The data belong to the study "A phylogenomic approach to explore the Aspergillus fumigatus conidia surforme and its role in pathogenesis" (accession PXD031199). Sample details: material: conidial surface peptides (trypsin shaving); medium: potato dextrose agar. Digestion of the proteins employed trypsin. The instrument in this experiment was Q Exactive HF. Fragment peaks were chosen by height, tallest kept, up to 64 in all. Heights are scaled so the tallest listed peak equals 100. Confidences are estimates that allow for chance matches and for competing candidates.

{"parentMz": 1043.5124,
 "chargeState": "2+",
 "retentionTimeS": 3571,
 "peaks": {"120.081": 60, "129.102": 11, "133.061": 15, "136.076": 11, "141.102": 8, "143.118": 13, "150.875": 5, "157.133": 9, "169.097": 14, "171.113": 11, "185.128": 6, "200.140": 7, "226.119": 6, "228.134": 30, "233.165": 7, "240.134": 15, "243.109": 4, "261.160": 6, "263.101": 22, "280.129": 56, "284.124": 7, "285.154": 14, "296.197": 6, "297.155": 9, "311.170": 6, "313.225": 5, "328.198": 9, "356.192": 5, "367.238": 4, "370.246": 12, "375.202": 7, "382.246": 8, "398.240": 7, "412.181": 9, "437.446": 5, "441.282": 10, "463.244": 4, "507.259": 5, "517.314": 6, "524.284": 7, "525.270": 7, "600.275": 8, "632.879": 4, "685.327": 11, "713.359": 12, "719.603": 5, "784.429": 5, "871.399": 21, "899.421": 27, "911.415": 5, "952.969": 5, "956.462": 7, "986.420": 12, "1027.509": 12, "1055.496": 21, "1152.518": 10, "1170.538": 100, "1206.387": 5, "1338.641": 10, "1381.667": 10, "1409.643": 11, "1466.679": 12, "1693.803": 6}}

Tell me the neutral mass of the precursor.
2085.010 Da, where the mass equals 2 times (m/z − 1.00728).

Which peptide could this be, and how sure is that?
1. AIDGEARADGVDPAAGLGGIFN [99%]

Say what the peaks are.
b12 at 1170.538; imm. F at 120.081; y2 at 280.129; internal-GLG at 228.134; b9 at 899.421; y2-NH3 at 263.101; b11 at 1055.496; internal-PAA at 240.134; y1 at 133.061; internal-PA at 169.097; internal-GLGG at 285.154; internal-GL-CO at 143.118; b16 at 1466.679; b7 at 713.359; a11 at 1027.509; b15 at 1409.643; internal-GL at 171.113; b12-H2O at 1152.518; b14 at 1338.641; a15 at 1381.667; internal-PAAG at 297.155; a2 at 157.133; internal-PA-CO at 141.102; internal-IF-CO at 233.165; y3-H2O at 375.202; internal-DPA at 284.124; b10 at 956.462; b2 at 185.128; internal-IF at 261.160; b19 at 1693.803; y5 at 507.259

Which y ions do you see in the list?
y1, y2 and y5.